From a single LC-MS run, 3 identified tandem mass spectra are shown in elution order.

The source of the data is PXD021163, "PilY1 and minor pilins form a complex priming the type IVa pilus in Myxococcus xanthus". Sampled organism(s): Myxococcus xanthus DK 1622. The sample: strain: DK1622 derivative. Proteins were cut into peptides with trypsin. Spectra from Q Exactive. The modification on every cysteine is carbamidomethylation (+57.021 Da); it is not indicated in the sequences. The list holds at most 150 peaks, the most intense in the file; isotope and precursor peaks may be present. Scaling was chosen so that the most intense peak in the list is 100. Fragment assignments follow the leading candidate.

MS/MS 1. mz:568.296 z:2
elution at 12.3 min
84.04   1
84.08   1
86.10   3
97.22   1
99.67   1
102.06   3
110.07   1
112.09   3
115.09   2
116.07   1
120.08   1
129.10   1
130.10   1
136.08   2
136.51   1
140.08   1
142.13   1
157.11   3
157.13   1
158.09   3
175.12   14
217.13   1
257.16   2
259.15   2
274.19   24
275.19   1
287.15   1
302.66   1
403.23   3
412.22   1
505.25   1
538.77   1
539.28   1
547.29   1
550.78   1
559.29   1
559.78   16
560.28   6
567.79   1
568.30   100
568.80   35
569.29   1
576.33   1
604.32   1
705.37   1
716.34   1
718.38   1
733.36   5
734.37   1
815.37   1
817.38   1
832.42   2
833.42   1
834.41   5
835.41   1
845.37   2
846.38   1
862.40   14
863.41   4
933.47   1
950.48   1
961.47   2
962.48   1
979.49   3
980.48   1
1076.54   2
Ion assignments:
175.12  y1
274.19  y2
403.23  y3
718.38  y6
832.42  y7
979.49  y8
505.25  b4
604.32  b5
302.66  b5^2+
733.36  b6
862.40  b7
961.47  b8
157.11  y1-H2O
158.09  y1-NH3
257.16  y2-NH3
287.15  b2-NH3
716.34  b6-NH3
845.37  b7-NH3
576.33  a5
705.37  a6
834.41  a7
933.47  a8
559.29  precursor-H2O^2+
559.78  precursor-NH3^2+
568.30  precursor^2+
84.04  Imm-E-H2O
102.06  Imm-E
112.09  Imm-R-NH3
120.08  Imm-F
275.19  y2 M+1
560.28  precursor-NH3^2+ M+1
568.80  precursor^2+ M+1
734.37  b6 M+1
833.42  y7 M+1
835.41  a7 M+1
846.38  b7-NH3 M+1
863.41  b7 M+1
962.48  b8 M+1
980.48  y8 M+1
Best candidate: RFNSVEEVR
Probability correct: 99%
Molecular formula: C48H78N16O16; Theoretical neutral mass: 1134.5782 Da; Matched intensity: 92%

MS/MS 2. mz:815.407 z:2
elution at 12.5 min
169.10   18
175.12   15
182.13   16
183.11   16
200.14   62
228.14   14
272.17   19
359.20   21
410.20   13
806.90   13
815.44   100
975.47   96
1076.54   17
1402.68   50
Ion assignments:
175.12  y1
272.17  y2
975.47  y9
1076.54  y10
1402.68  y14
228.14  b2
200.14  a2
806.90  precursor-NH3^2+
169.10  internal PA
Best candidate: QVPASATPTSTSTEPR
Probability correct: 90%
Molecular formula: C67H112N20O27; Theoretical neutral mass: 1628.8006 Da; Matched intensity: 65%

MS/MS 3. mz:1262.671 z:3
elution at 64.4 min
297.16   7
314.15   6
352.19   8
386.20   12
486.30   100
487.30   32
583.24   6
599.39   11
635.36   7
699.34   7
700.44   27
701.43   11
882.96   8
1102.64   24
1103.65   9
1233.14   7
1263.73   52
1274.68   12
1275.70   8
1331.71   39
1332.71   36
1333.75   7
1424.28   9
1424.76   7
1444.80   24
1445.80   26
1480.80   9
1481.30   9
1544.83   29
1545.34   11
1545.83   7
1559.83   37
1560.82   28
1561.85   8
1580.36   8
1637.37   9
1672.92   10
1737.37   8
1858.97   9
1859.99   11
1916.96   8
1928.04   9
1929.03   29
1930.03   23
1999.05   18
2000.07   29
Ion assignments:
486.30  y4
599.39  y5
700.44  y6
1102.64  y10
1274.68  y12
1331.71  y13
1444.80  y14
1559.83  y15
1672.92  y16
1928.04  y19
1999.05  y20
386.20  b4
699.34  b7
1858.97  b19
297.16  b3-H2O
314.15  internal NAQ
487.30  y4 M+1
701.43  y6 M+1
1103.65  y10 M+1
1275.70  y12 M+1
1332.71  y13 M+1
1445.80  y14 M+1
1560.82  y15 M+1
1859.99  b19 M+1
Best candidate: VTNAQNAGAIGVIIHDNVAGPTIDLGGDSTTITIPTLR
Probability correct: 90%
Molecular formula: C163H273N47O56; Theoretical neutral mass: 3784.9959 Da; Matched intensity: 63%